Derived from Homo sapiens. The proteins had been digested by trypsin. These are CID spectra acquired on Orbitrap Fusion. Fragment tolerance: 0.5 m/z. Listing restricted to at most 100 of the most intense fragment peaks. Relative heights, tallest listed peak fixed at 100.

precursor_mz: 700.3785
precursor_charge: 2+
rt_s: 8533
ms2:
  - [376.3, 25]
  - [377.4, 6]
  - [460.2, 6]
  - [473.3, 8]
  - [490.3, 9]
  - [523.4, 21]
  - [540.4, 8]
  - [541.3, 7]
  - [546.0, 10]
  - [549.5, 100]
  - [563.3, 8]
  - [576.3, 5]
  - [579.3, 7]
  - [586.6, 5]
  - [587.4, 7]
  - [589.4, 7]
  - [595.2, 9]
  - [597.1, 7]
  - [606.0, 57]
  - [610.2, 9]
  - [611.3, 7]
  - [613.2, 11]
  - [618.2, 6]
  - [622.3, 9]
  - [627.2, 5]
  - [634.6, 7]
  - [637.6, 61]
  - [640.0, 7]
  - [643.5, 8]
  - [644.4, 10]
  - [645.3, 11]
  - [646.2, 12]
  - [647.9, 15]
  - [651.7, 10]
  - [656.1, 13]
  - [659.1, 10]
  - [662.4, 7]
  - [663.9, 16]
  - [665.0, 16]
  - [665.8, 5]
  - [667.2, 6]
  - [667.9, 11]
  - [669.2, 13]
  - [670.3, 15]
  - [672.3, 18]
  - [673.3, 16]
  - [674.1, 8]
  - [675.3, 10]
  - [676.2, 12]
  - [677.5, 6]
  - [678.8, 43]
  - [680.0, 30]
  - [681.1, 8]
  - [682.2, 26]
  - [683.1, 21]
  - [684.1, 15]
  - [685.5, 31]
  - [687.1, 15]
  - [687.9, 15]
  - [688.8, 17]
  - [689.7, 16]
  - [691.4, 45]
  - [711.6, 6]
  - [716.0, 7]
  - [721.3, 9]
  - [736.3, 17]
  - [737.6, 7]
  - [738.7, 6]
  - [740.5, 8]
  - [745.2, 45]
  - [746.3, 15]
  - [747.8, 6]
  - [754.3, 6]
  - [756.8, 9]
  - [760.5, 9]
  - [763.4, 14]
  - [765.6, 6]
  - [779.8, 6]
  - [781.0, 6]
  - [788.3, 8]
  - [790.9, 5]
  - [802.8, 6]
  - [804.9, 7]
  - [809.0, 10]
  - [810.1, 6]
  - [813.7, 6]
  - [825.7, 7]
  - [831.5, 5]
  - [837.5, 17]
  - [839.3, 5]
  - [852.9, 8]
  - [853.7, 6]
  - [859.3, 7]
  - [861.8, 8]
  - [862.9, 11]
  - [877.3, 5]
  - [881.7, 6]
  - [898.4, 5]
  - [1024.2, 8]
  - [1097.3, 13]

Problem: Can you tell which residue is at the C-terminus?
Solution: Lysine (K).

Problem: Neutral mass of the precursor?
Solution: (m/z − 1.00728) × 2 = 1398.742 Da.

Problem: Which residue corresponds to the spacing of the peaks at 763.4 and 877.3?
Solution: The peaks are 113.9 apart, matching asparagine (N) with residue mass 114.0.

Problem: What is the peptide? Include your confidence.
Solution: (ac)-M(ox)LPYTVNFK(tmt)
How sure: 99%

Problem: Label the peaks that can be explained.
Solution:
549.5: y7++
637.6: y3+
606.0: y8++
691.4: prec-H2O++
376.3: y1+
523.4: y2+
736.3: y4+
837.5: y5+
763.4: b6+
646.2: b5-H2O+
563.3: b4+
859.3: b7-H2O+
377.4: y1+ isotope
877.3: b7+

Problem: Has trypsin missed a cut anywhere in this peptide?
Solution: Missed sites: 0.

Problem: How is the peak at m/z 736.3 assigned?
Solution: Peak at m/z 736.3, assigned y4+: the last 4 residues (VNFK), charge 1+.

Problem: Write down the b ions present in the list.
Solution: b4, b6 and b7.

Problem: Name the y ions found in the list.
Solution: y1, y2, y3, y4, y5, y7 and y8.